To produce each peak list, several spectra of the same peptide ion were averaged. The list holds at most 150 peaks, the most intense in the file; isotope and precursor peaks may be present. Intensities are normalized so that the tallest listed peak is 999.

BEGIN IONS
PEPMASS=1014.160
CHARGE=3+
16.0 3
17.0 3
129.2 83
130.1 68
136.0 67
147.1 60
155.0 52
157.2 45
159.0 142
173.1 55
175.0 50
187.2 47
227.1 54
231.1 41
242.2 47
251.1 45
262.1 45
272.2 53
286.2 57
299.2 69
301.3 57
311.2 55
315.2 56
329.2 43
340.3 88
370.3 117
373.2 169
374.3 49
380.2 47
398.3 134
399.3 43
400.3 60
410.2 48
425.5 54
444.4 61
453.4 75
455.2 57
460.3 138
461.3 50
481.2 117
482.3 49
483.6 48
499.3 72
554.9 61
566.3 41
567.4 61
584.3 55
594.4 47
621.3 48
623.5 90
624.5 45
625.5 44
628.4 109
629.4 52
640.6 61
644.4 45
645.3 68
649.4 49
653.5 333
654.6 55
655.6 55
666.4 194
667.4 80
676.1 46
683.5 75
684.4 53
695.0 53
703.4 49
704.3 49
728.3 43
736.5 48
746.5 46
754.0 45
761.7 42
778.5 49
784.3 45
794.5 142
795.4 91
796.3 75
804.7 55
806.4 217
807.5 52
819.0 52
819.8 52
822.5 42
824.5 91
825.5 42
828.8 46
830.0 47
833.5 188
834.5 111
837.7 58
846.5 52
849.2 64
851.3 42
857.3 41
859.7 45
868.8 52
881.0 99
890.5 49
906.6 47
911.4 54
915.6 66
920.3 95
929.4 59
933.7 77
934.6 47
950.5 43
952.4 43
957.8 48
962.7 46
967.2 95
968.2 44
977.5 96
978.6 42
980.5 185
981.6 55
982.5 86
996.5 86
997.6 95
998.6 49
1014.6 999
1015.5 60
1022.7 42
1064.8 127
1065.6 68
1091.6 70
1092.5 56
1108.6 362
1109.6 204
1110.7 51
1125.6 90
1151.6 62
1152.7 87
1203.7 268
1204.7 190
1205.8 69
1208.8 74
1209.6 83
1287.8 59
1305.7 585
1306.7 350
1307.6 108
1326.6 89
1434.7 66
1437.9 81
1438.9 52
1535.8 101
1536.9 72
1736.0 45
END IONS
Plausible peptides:
1) TTHLNVQWQPSGGVTEPGSSGSPIYSPEK [99%]
Modified residues: none | Matched intensity: 40%
Matched peaks: 1305.7 -> y13 | 1108.6 -> b9 | 1306.7 -> y13 isotope | 653.5 -> y13++ | 1109.6 -> b9 isotope | 666.4 -> b6 | 833.5 -> y7 | 980.5 -> b8 | 373.2 -> y3 | 794.5 -> b7 | 159.0 -> imm(W) | 460.3 -> y4 | 834.5 -> y7 isotope | 1535.8 -> y15 | 977.5 -> y9 | 967.2 -> y20++ | 795.4 -> b7 isotope | 623.5 -> y5 | 340.3 -> b3 | 129.2 -> y1-H2O | 1209.6 -> b24++ | 667.4 -> b6 isotope | 453.4 -> b4 | 1208.8 -> y12 | 1536.9 -> y15 isotope | 1091.6 -> b9-NH3 | 136.0 -> imm(Y) | 1434.7 -> y14 | 1151.6 -> y11 | 567.4 -> b5 | 554.9 -> b9++ | 147.1 -> y1 | 1092.5 -> b9-NH3 isotope | 981.6 -> b8 isotope | 868.8 -> b16++ | 846.5 -> y17++ | 461.3 -> y4 isotope | 374.3 -> y3 isotope | 649.4 -> b6-NH3 | 736.5 -> y6 | 187.2 -> y3++ | 624.5 -> y5 isotope | 1736.0 -> b16 | 978.6 -> y9 isotope

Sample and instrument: Sampled organism(s): Zea mays. Frag. method: HCD. Fragment masses are of low resolution, good to about 0.5 m/z.